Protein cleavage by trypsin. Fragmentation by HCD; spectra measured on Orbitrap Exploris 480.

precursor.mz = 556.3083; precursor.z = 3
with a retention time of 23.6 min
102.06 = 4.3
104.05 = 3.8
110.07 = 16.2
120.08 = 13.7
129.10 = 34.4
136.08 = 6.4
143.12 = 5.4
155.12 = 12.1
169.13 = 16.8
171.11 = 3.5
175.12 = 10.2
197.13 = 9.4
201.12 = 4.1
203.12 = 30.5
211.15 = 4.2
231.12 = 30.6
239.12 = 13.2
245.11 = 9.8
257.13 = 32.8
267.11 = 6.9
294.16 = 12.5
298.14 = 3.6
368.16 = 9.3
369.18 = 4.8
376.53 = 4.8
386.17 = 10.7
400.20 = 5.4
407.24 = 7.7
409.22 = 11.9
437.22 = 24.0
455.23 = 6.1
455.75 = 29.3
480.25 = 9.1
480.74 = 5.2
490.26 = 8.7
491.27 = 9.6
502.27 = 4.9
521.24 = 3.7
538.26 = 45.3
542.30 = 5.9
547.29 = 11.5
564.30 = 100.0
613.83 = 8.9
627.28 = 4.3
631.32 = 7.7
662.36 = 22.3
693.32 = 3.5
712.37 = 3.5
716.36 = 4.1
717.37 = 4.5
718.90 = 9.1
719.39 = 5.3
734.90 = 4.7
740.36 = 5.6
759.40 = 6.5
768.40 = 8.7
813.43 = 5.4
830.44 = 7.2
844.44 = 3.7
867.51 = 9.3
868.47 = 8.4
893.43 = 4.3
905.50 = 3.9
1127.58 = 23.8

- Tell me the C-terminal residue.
  Arginine, i.e. R.

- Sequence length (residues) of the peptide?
  17 residues long.

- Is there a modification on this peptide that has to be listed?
  No, none.

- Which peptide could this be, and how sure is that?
  VMLPVPAEAKEAAAGGR - 99%

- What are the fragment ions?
  y1 175.12 | y6 502.27 | y7 631.32 | y8 759.40 | y9 830.44 | y10²⁺ 480.25 | y12 1127.58 | y12²⁺ 564.30 | y13²⁺ 613.83 | y14²⁺ 662.36 | y15²⁺ 718.90 | b2 231.12 | y9-NH3 813.43 | a2 203.12 | internal AAGG 257.13 | internal PAE 298.14 | internal PAEA 369.18 | immonium E 102.06 | immonium M 104.05

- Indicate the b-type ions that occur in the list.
  b2.

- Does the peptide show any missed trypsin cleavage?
  1 found, after K10.

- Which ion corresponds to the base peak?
  The peak at m/z 564.30 comes from y12²⁺, that is, the last 12 residues (PAEAKEAAAGGR), charge 2+.